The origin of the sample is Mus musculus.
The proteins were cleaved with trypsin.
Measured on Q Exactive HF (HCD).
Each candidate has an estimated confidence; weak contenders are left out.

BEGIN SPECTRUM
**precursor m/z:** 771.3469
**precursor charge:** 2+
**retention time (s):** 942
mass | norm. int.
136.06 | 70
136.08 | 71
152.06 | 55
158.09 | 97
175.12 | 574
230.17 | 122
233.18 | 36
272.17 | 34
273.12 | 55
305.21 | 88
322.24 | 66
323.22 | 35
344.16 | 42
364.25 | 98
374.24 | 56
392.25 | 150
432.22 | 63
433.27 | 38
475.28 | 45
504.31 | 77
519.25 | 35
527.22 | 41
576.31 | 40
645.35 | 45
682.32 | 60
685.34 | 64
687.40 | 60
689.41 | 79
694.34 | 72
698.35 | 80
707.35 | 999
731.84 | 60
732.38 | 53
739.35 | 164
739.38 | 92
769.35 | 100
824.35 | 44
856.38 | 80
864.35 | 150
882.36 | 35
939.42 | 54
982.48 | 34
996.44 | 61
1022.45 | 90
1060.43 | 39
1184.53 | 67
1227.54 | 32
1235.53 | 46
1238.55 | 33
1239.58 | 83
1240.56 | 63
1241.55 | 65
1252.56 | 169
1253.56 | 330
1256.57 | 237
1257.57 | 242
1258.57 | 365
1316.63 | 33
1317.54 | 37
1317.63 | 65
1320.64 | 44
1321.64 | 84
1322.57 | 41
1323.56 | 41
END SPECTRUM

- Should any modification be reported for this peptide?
  Yes, the peptide has a TMTpro tag on the N-terminus, oxidation on M2 and oxidation on M3.

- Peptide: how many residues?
  The peptide is 11 residues long.

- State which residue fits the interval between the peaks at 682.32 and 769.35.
  The separation is 87.03, consistent with serine (S) at residue mass 87.03.

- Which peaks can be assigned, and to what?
  y1: 175.12
y4: 432.22
y5: 519.25
y6: 682.32
y7: 769.35
y8: 856.38
b1: 392.25
b9: 1252.56
y1-NH3: 158.09
y2-NH3: 273.12
y3-NH3: 344.16
y9-CH4SO: 939.42
b2-CH4SO: 475.28
a1: 364.25
precursor-CH4SO++: 739.35
imm Y: 136.08
cleaved tag: 305.21

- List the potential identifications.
  #1 [TMTpro]-SM[Oxidation]M[Oxidation]SSYSAADR: 99%

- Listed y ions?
  y1, y4, y5, y6, y7 and y8.